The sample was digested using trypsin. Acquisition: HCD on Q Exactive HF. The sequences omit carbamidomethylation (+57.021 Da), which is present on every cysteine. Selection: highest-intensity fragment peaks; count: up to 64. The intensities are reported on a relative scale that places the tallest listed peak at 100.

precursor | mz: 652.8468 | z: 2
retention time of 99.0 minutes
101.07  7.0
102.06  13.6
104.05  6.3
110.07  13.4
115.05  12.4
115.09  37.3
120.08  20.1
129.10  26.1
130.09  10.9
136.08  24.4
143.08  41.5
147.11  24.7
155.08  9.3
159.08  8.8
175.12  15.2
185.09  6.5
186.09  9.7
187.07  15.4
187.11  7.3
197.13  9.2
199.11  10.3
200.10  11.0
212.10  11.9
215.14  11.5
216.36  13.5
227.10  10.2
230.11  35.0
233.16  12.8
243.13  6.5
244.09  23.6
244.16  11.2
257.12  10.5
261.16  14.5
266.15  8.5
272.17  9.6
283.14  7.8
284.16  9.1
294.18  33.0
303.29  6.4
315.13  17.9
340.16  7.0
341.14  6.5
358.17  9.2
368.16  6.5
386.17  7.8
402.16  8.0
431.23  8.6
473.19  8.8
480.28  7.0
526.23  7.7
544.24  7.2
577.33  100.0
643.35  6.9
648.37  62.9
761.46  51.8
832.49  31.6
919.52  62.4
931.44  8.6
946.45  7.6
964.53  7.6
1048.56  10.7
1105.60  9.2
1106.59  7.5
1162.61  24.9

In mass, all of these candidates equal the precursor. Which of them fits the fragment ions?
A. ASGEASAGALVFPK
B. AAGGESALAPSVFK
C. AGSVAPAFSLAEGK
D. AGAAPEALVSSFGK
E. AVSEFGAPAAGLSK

(B)
b and y ions matched: 3 for A, 16 for B, 1 for C, 3 for D and 1 for E.

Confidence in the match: very strong, 99%
Interpreted peaks: Imm-E (102.06); internal-GG (115.05); a(2) (115.09); Imm-F (120.08); y(1)-H2O (129.10); y(1)-NH3 (130.09); b(2) (143.08); y(1) (147.11); internal-SA (159.08); internal-PS (185.09); internal-AGG (186.09); internal-GE (187.07); internal-SV (187.11); b(3) (200.10); internal-GGE (244.09); b(4) (257.12); internal-PSV-H2O (266.15); internal-PSV (284.16); y(2) (294.18); internal-AGGE (315.13); a(5) (358.17); b(5)-H2O (368.16); b(5) (386.17); internal-PSVF (431.23); b(6) (473.19); y(4) (480.28); b(7)-H2O (526.23); b(7) (544.24); y(5) (577.33); y(6) (648.37); y(7) (761.46); y(8) (832.49); y(9) (919.52); y(10) (1048.56); y(12) (1162.61)